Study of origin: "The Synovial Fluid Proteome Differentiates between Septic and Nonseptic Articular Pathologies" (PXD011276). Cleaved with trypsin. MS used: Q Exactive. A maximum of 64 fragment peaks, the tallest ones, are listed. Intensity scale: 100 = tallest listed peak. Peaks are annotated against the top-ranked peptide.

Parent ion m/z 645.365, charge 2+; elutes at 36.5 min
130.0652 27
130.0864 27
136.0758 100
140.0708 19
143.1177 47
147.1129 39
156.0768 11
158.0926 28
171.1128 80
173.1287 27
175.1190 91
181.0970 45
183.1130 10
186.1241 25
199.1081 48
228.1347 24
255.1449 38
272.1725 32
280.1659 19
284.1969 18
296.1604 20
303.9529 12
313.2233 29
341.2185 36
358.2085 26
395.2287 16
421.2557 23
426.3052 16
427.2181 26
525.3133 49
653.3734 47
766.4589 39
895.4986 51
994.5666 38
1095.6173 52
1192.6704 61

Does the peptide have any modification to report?
No, nothing to report.

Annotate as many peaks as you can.
175.1190 (y1); 272.1725 (y2); 525.3133 (y5); 653.3734 (y6); 766.4589 (y7); 895.4986 (y8); 994.5666 (y9); 1095.6173 (y10); 1192.6704 (y11); 296.1604 (b3); 395.2287 (b4); 158.0926 (y1-NH3); 255.1449 (y2-NH3); 171.1128 (internal PT-CO); 181.0970 (internal PT-H2O); 199.1081 (internal PT); 427.2181 (internal PTVE)

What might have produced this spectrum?
PPTVELQGPVPR
Estimated confidence: confident, 99%
Runners-up: none in contention